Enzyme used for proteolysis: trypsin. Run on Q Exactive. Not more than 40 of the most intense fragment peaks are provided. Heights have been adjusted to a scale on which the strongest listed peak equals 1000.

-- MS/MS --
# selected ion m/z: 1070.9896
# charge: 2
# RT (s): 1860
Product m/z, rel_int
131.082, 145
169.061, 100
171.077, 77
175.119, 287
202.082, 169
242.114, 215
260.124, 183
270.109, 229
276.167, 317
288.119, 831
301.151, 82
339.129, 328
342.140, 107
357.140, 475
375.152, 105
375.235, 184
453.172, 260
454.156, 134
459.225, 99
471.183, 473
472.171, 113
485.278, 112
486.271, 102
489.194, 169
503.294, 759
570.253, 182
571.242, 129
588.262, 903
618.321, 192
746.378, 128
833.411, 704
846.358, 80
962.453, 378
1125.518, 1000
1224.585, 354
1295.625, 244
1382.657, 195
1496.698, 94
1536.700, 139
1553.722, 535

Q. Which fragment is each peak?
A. {"175.119": "y1", "276.167": "y2", "375.235": "y3", "503.294": "y4", "618.321": "y5", "746.378": "y6", "833.411": "y7", "962.453": "y8", "1125.518": "y9", "1224.585": "y10", "1295.625": "y11", "1382.657": "y12", "1496.698": "y13", "1553.722": "y14", "288.119": "b3", "375.152": "b4", "489.194": "b5", "588.262": "b6", "846.358": "b9", "486.271": "y4-NH3", "1536.700": "y14-NH3", "169.061": "b2-H2O", "270.109": "b3-H2O", "357.140": "b4-H2O", "471.183": "b5-H2O", "472.171": "b5-NH3", "570.253": "b6-H2O", "571.242": "b6-NH3", "260.124": "a3", "202.082": "int. SN", "301.151": "int. SNV"}

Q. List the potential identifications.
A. [+42.0106]-SGTSNVGNSAVYESQDQVTR
How sure: confident, 99%

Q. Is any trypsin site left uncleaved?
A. Count: 0.